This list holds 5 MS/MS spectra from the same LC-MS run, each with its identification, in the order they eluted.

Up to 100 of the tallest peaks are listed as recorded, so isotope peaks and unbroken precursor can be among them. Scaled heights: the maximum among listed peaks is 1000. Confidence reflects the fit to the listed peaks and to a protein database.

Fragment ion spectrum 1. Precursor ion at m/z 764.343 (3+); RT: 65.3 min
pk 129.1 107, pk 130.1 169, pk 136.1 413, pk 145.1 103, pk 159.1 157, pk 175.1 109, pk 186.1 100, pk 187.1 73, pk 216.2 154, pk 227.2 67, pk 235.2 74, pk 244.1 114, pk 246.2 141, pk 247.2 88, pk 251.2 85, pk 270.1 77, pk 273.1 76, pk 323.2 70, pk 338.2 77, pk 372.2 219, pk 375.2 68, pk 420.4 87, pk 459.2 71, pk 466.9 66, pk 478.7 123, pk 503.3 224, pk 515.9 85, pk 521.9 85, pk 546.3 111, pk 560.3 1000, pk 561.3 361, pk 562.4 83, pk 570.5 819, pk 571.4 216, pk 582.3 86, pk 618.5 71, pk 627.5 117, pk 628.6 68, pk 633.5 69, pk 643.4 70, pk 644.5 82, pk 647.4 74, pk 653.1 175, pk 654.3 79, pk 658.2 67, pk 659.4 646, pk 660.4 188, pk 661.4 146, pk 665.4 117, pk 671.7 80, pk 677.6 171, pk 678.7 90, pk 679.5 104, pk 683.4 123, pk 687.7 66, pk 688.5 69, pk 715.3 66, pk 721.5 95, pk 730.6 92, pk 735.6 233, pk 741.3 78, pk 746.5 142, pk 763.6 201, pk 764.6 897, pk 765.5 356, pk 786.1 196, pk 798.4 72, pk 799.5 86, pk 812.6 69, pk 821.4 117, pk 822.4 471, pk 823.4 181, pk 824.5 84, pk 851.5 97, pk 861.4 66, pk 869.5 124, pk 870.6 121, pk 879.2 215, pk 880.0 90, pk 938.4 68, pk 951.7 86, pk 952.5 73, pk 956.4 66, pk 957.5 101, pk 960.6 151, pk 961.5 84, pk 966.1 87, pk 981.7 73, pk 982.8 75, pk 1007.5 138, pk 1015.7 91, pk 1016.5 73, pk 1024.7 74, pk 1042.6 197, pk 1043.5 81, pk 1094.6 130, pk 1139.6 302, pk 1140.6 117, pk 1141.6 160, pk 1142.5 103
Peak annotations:
- y1 +R, 175.1
- y2 +A, 246.2
- y5 +AAA, 459.2
- y6 +S, 546.3
- y8 +HD, 798.4
- y10 +PF, 1042.6
- y10^2, 521.9
- y11 +P, 1139.6
- y11^2, 570.5
- y12^2 +N, 627.5
- y14^2 +LC, 735.6
- y15^2 +T, 786.1
- y16^2 +A, 821.4
- y17^2 +D, 879.2
- y18^2 +Y, 960.6
- b2 +NE, 244.1
- b3 +Q, 372.2
- b7, 822.4
- y7-H2O, 643.4
- y12-H2O^2, 618.5
- b2-NH3, 227.2
- a2, 216.2
- Imm-Y, 136.1
- b7+i, 823.4
- y10+i, 1043.5
- y11+i, 1140.6
Likeliest peptide: NEQYDATLCNPPFHDSAAAAR (90%)

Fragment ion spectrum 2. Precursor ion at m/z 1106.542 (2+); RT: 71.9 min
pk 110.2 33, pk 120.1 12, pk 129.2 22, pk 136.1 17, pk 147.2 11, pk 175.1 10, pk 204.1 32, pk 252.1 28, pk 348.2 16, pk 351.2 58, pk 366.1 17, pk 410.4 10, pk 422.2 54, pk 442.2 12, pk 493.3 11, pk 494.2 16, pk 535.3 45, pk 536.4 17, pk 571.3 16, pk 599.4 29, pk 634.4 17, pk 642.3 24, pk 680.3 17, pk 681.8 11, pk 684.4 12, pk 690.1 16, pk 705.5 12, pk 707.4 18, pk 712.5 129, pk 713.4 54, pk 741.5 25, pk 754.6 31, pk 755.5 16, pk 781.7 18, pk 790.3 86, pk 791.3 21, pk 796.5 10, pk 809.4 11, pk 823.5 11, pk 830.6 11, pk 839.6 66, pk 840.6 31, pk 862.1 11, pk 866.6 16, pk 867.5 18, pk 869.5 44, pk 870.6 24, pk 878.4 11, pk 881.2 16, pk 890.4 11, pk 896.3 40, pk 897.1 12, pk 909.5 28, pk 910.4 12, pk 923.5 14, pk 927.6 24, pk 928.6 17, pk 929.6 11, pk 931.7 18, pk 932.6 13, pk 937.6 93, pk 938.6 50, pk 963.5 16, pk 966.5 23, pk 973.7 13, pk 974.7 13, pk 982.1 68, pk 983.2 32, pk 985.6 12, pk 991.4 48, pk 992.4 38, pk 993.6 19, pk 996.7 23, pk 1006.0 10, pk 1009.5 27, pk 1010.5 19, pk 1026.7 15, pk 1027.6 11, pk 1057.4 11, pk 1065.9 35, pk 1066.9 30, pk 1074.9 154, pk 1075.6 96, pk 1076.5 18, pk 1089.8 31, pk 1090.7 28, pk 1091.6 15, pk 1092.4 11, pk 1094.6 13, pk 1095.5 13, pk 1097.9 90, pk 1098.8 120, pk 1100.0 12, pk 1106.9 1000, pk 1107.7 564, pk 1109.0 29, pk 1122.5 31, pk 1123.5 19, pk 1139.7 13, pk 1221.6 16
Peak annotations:
- y1 +R, 175.1
- y4 +NM[+15.9949]G, 493.3
- y6 +TL, 707.4
- b2 +HN, 252.1
- b3 +N, 366.1
- b4 +Q, 494.2
- b6 +GE, 680.3
- b8 +SE, 896.3
- b9 +L, 1009.5
- b10 +I, 1122.5
- b11 +V, 1221.6
- b3-H2O, 348.2
- b8-H2O, 878.4
- p-H2O^2, 1097.9
- b8+i, 897.1
- b9+i, 1010.5
- b10+i, 1123.5
Likeliest peptide: HNNQGESELIVGNLTLNM[+15.9949]GR (99%)
PTMs: oxidation on M18; Molecular formula: C90H150N30O33S; Residues whose order the peaks leave open: H1-N2, G5-E6, S7-E8, G12-L14, T15-L16, N17-G19

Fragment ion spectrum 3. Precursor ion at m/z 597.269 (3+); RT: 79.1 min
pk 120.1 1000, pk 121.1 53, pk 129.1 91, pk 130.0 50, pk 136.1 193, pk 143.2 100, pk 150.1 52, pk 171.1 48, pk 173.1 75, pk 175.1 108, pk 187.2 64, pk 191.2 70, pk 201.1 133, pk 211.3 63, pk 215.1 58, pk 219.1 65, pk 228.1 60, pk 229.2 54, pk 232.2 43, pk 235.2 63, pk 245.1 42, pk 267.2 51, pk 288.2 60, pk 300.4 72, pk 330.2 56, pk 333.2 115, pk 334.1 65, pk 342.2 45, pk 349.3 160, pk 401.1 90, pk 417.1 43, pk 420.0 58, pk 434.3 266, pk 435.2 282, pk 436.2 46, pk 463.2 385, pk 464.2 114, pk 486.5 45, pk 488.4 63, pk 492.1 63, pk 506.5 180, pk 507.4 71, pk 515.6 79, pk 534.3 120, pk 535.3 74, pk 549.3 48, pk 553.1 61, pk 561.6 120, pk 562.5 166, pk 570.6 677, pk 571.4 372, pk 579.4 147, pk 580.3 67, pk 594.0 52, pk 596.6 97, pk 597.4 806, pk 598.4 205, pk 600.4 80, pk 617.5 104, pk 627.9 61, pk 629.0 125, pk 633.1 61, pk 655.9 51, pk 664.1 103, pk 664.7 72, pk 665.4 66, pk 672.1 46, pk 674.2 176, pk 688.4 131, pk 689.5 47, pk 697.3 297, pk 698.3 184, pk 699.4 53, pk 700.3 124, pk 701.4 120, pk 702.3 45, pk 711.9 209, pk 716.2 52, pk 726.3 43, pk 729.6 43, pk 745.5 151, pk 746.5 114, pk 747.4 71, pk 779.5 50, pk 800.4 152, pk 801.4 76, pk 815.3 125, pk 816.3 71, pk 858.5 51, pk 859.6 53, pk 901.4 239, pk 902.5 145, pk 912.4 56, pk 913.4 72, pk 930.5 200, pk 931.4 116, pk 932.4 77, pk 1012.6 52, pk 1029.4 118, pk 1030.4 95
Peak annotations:
- y1 +R, 175.1
- y5, 600.4
- y6 +P, 697.3
- y6^2, 349.3
- y7 +C, 800.4
- y8 +T, 901.4
- y9 +Q, 1029.4
- y10^2 +Q, 579.4
- y11^2 +V, 629.0
- b5, 534.3
- y2-NH3, 215.1
- y3-H2O, 342.2
- a3, 288.2
- a4, 435.2
- y4 or b4, 463.2
- Imm-F, 120.1
- y7+i, 801.4
- y8+i, 902.5
- y9+i, 1030.4
Likeliest peptide: [-17.0265]-QGFFAVQQTCPHCQGR (90%)

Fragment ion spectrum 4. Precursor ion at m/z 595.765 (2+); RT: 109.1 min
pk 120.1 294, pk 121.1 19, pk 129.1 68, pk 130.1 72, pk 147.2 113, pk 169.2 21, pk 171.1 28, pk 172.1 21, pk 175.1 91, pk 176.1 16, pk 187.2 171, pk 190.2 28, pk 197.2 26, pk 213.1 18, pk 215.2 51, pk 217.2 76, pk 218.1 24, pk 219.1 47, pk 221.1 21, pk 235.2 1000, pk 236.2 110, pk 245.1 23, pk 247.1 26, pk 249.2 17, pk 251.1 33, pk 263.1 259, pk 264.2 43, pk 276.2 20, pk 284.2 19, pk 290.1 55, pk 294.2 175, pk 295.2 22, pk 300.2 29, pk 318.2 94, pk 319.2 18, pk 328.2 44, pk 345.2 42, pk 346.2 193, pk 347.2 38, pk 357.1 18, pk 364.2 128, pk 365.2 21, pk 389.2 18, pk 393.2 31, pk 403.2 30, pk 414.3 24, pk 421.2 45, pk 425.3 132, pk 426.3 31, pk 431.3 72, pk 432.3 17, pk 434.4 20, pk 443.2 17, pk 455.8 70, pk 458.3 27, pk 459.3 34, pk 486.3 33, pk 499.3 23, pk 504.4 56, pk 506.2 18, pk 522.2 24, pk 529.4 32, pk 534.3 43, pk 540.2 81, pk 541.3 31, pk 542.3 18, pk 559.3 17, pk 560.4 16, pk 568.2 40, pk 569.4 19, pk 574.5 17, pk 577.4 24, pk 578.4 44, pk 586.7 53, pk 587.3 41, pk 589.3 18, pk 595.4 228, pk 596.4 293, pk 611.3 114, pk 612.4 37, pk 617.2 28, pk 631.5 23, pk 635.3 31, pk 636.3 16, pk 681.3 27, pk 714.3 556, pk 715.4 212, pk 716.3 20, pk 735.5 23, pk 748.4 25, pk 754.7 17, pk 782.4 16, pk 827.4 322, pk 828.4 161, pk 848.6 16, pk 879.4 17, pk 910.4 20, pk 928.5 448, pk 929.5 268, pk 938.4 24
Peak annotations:
- y1 +K, 147.2
- y2 +F, 294.2
- y3 +M, 425.3
- y4 +D, 540.2
- y5 +A, 611.3
- y6 +C, 714.3
- y7 +L, 827.4
- y8 +T, 928.5
- b2 +DF, 263.1
- b3 +T, 364.2
- y1-H2O, 129.1
- y1-NH3, 130.1
- y4-H2O, 522.2
- b2-H2O, 245.1
- b3-H2O, 346.2
- b4-H2O, 459.3
- b7-H2O, 748.4
- a2, 235.2
- Imm-F, 120.1
- b3+i, 365.2
- y3+i, 426.3
- y4+i, 541.3
- y5+i, 612.4
- y6+i, 715.4
- y7+i, 828.4
- y8+i, 929.5
Likeliest peptide: DFTLCADMFK (90%)

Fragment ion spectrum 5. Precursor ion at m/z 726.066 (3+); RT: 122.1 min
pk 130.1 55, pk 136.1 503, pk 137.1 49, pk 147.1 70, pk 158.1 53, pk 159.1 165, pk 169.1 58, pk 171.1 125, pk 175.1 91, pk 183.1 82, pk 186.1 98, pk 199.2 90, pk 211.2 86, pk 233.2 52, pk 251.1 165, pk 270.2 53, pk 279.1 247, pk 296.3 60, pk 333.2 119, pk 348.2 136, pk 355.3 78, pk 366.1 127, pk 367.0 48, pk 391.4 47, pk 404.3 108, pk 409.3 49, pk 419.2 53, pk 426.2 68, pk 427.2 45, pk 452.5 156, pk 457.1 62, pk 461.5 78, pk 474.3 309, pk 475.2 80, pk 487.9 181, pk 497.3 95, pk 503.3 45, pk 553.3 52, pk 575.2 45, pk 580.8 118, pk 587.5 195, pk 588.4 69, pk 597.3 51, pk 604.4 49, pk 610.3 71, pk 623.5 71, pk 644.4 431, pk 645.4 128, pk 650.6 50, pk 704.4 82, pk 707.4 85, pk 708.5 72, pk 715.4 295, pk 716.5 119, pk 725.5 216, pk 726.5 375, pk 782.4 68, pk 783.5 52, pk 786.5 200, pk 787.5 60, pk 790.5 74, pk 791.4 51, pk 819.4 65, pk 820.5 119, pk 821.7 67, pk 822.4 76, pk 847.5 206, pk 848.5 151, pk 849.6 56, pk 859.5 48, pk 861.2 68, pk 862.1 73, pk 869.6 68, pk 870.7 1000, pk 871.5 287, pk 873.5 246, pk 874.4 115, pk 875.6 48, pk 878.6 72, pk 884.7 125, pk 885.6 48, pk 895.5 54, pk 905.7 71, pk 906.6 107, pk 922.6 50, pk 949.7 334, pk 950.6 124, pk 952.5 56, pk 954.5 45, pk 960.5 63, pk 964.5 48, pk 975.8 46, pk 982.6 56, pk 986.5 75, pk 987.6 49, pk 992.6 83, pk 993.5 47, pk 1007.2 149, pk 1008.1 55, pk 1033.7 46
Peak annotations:
- y1 +R, 175.1
- y4 +PSD, 474.3
- y6 +GL, 644.4
- y7 +A, 715.4
- y8 +A, 786.5
- y9 +S, 873.5
- y10 +L, 986.5
- y15^2, 707.4
- y19^2, 884.7
- b2 +VV, 199.2
- b3 +P, 296.3
- b4 +L, 409.3
- b10, 905.7
- y1-NH3, 158.1
- b22-H2O^2, 992.6
- a2, 171.1
- y4+i, 475.2
- y6+i, 645.4
- y7+i, 716.5
- y8+i, 787.5
- y9+i, 874.4
- y10+i, 987.6
Likeliest peptide: VVPLPGPCAAITALSAAGLPSDR (90%)

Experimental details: Peptides were produced with trypsin as the protease. The instrument was Orbitrap Fusion, and the fragmentation method was HCD. Fragments were measured at unit resolution, so match them within 0.5 m/z.